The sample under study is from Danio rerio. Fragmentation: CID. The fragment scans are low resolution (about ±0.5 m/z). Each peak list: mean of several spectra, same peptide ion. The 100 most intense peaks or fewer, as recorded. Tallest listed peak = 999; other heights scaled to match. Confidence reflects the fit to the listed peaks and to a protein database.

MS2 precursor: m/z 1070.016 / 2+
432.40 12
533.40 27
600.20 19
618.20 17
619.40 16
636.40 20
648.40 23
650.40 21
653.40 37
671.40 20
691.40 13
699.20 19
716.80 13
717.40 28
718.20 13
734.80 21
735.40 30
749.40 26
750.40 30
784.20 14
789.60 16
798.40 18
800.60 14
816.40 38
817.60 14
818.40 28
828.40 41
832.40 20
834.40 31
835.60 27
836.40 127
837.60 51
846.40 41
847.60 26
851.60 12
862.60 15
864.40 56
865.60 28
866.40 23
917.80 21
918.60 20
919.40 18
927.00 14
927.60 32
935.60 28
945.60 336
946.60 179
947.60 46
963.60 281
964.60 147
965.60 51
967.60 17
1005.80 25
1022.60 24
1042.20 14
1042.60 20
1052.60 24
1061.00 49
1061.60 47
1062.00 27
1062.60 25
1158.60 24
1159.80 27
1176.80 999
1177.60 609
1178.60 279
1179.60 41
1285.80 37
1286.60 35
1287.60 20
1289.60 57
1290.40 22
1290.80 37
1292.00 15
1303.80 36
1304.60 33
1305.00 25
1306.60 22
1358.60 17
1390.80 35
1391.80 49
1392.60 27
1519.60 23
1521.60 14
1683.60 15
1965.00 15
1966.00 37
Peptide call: VEVEYETLPGWSTDTSAVR (98%)
PTMs: none | Formula: C94H143N23O34 | Calculated monoisotopic mass: 2138.0168 Da | From protein: Adenylosuccinate synthetase isozyme 2 (adss2, Q568F6) | Location: 397-415 | Taxon: Danio rerio | Residues whose order the peaks leave open: V1-L8, P9-G10, S12-T13, S16-V18
Annotated peaks: 432.40 = y4, 533.40 = y5, 648.40 = y6, 836.40 = y8, 1022.60 = y9, 1176.80 = y11, 963.60 = b8, 1303.80 = b11, 1965.00 = b18, 818.40 = y8-H2O, 1158.60 = y11-H2O, 1159.80 = y11-NH3, 832.40 = b7-H2O, 945.60 = b8-H2O, 1285.80 = b11-H2O, 935.60 = a8, 837.60 = y8 iso1, 946.60 = b8-H2O iso1, 964.60 = b8 iso1